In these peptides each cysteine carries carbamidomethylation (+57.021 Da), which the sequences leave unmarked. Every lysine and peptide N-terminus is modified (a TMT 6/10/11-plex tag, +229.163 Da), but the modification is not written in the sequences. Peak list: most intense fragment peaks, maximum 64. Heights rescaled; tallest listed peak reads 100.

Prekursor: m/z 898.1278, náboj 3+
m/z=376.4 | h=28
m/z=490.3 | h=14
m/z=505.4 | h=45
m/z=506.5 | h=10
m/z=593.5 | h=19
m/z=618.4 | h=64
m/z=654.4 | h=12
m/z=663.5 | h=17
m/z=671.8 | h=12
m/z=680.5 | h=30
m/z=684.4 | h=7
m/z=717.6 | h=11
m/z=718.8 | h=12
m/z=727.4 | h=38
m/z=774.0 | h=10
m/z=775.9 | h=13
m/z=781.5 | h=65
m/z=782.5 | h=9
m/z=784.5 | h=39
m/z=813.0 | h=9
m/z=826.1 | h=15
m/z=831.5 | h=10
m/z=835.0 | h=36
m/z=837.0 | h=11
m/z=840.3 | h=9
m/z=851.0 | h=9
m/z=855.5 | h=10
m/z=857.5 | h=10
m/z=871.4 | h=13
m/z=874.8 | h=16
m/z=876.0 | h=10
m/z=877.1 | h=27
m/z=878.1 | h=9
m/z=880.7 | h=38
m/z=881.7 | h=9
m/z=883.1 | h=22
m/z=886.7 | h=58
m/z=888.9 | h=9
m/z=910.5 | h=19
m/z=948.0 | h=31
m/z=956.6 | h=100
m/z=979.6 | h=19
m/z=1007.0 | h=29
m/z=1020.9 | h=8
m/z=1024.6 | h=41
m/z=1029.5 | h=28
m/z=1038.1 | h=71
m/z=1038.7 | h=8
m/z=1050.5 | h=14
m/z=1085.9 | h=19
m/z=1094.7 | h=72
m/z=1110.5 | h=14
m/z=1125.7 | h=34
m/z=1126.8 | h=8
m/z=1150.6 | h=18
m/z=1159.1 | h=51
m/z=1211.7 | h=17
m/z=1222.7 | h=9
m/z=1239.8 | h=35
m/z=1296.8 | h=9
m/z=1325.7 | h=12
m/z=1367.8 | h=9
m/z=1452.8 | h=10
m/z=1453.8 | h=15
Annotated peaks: y1 (376.4), b7 2+ (490.3), y2 (505.4), y2 isotope (506.5), b3 (593.5), y3 (618.4), b10-H2O 2+ (654.4), b10 2+ (663.5), b4 (680.5), y9 2+ (684.4), b11 2+ (727.4), y4 (781.5), y4 isotope (782.5), b12 2+ (784.5), b13-H2O 2+ (826.1), b13 2+ (835.0), y12 2+ (857.5), b14-H2O 2+ (883.1), y5 (910.5), b15 2+ (956.6), b7 (979.6), y15 2+ (1007.0), y6 (1024.6), b16 2+ (1038.1), y16 2+ (1050.5), b17 2+ (1094.7), b8 (1110.5), y7 (1125.7), y7 isotope (1126.8), b18 2+ (1159.1), b9 (1211.7), y8-NH3 (1222.7), y8 (1239.8), b10 (1325.7), y9 (1367.8), b11 (1453.8)
Match: LHISPSN(+0.98)MTNQNTNEYLEK (95%)
Mods: deamidation on N7
Monoisotopic mass: 2691.3580 Da
Explained intensity: 71%
Bond coverage: 14 of 18
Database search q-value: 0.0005

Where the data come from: Source organism: Homo sapiens. Conditions of this sample: run type: fraction series; strain: Jurkat; material: cells; health: T-cell acute lymphoblastic leukemia cell line; time: 4 hours; tmt channels: vehicle (DMSO) x3, ALV1 1 µM, ALV2 1 µM; fraction: 15. Digestion of the proteins employed trypsin. Recorded with CID fragmentation (instrument: Orbitrap Fusion Lumos). Fragment tolerance: 0.5 m/z.